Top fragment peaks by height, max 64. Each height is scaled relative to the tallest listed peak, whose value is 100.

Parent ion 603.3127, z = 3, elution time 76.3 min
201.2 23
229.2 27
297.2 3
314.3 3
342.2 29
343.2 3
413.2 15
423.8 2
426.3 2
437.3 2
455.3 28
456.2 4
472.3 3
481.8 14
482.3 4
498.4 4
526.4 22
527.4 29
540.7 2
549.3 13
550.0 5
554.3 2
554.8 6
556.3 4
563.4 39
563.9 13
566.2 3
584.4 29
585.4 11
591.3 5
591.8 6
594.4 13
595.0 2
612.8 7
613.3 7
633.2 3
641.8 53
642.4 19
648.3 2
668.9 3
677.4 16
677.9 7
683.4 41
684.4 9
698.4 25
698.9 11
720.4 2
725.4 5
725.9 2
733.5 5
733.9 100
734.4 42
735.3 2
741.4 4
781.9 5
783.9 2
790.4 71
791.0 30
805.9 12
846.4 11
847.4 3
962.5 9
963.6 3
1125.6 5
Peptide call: DLIALGHNQYVEPGPGK - 0.99
Modified residues: none | Elemental formula: C81H126N22O25 | Monoisotopic mass: 1806.9264 Da | Bond coverage: 9 of 16 | Species: Prymnesium parvum | Precursor neutral mass: 1806.916 Da | Residues whose order the peaks leave open: D1-L2, G6-H7, N8-Q9, P13-K17
Assignments:
733.9: y14++
790.4: y15++
641.8: y12++
683.4: y7
563.4: b10++
584.4: y6
342.2: b3
527.4: y15+++
455.3: y5
229.2: b2
698.4: y13++
201.2: a2
526.4: b5
677.4: b12++
413.2: b4
481.8: b9++
585.4: y6 13C
846.4: y8
684.4: y7 13C
962.5: b9
612.8: b11++
1125.6: b10
498.4: a5
456.2: y5 13C
847.4: y8 13C
963.6: b9 13C
314.3: a3
437.3: y5-H2O
423.8: y8++
720.4: b7

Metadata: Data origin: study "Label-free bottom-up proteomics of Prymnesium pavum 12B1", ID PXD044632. Sample source (organism): Prymnesium parvum. Conditions of this sample: strain: 12B1; material: lyophilized cell pellet; extract: tryptic peptides (urea/SDS lysate). The digest was prepared with trypsin. Fragmentation by CID; spectra measured on Orbitrap Fusion. Fragment tolerance: 0.5 m/z.